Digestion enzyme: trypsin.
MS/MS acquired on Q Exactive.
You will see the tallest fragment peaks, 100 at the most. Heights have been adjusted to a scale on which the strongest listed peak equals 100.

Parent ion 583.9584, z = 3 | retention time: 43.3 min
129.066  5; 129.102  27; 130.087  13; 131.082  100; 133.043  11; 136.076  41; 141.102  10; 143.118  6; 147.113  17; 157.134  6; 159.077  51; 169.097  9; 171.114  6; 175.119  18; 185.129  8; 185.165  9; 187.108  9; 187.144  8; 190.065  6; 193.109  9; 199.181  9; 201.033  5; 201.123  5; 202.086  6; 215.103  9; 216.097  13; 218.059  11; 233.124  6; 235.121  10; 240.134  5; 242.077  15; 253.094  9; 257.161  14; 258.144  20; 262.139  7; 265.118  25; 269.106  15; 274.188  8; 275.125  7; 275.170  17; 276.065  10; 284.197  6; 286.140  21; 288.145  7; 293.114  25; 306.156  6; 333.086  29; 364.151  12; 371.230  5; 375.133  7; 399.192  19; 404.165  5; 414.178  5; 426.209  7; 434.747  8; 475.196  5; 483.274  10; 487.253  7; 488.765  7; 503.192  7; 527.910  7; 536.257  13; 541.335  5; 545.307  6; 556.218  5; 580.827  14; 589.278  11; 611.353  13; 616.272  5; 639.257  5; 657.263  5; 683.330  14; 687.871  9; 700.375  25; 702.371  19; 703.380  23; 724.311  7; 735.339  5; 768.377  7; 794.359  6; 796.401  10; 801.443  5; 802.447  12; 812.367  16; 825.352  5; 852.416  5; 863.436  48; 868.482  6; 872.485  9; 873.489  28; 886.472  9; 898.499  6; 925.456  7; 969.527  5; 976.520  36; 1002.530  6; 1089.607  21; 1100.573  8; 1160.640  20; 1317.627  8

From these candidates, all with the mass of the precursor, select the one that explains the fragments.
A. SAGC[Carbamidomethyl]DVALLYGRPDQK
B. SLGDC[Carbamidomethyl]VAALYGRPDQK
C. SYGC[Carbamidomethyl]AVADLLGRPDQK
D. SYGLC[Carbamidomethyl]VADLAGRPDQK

Option A.

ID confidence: 99%
Fragment matches:
147.113: y1+ +K
275.170: y2+ +Q
487.253: y4+ +PD
700.375: y6+ +GR
863.436: y7+ +Y
976.520: y8+ +L
488.765: y8++
1089.607: y9+ +L
545.307: y9++
1160.640: y10+ +A
580.827: y10++
687.871: y12++ +DV
796.401: y14++ +GC[Carbamidomethyl]
159.077: b2+ +SA
216.097: b3+ +G
129.102: y1-H2O+
130.087: y1-NH3+
257.161: y2-H2O+
258.144: y2-NH3+
235.121: y4-H2O++
131.082: a2+
284.197: int. VAL
286.140: int. DVA
333.086: int. GC[Carbamidomethyl]D
375.133: int. C[Carbamidomethyl]DV
426.209: int. GRPD
133.043: Imm-C(cam)
136.076: Imm-Y